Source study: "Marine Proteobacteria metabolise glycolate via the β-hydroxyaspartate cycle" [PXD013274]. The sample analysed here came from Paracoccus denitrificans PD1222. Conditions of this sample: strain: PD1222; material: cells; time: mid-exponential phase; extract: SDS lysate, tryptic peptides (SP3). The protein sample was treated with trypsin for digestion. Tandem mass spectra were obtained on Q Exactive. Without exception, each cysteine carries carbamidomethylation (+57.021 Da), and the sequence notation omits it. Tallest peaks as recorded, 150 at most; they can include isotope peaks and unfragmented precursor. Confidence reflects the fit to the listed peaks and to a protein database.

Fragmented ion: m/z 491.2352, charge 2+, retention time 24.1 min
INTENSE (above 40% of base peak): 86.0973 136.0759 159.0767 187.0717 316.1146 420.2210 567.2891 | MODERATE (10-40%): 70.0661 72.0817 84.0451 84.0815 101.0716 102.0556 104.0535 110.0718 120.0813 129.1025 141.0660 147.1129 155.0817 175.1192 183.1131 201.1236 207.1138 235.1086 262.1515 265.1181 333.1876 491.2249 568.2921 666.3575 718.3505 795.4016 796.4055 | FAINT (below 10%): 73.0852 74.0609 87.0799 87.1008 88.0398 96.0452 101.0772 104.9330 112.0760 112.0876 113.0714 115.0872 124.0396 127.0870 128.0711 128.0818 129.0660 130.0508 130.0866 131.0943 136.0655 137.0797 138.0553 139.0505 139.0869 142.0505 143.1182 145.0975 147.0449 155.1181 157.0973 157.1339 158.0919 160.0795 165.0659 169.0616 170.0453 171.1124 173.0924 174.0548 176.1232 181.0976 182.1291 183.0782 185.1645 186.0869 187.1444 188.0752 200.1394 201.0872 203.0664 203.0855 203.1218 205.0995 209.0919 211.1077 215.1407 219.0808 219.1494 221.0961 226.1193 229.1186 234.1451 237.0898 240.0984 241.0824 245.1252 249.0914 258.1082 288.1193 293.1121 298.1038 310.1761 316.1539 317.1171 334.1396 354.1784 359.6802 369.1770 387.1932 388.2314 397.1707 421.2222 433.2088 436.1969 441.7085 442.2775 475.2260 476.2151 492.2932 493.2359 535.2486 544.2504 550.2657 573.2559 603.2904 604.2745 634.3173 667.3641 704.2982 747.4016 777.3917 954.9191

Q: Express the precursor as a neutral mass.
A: Taking the proton mass 1.00728 off the m/z and then multiplying by 2 gives 980.456 Da.

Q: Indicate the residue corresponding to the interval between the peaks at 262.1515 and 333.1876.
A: Subtraction gives 71.0361, which matches the residue mass of alanine (A) (71.0371).

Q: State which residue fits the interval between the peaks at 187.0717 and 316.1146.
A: Subtraction gives 129.0429, which matches the residue mass of glutamate (E) (129.0426).

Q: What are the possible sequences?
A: GEEVFSASR (prob. 99%)

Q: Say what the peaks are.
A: {"72.0817": "imm. V", "73.0852": "imm. V M+1", "84.0451": "imm. E-18", "102.0556": "imm. E", "112.0876": "imm. R-17", "120.0813": "imm. F", "158.0919": "y1-17", "159.0767": "a2", "160.0795": "a2 M+1", "169.0616": "b2-18", "175.1192": "y1", "176.1232": "y1 M+1", "187.0717": "b2", "188.0752": "b2 M+1", "201.1236": "int(EV-28)", "207.1138": "int(FS-28)", "211.1077": "int(EV-18)", "229.1186": "int(EV)", "235.1086": "int(FS)", "245.1252": "y2-17", "262.1515": "y2", "288.1193": "a3", "298.1038": "b3-18", "316.1146": "b3", "317.1171": "b3 M+1", "333.1876": "y3", "397.1707": "b4-18", "420.2210": "y4", "421.2222": "y4 M+1", "550.2657": "y5-17", "567.2891": "y5", "568.2921": "y5 M+1", "666.3575": "y6", "667.3641": "y6 M+1", "777.3917": "y7-18", "795.4016": "y7", "796.4055": "y7 M+1"}

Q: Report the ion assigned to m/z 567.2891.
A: The peak at m/z 567.2891 comes from y5, that is, the last 5 residues (FSASR), charge 1+.

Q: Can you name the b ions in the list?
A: b2 and b3.

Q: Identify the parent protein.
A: CreA family protein (Pden_0817, A1B085), residues 93 to 101.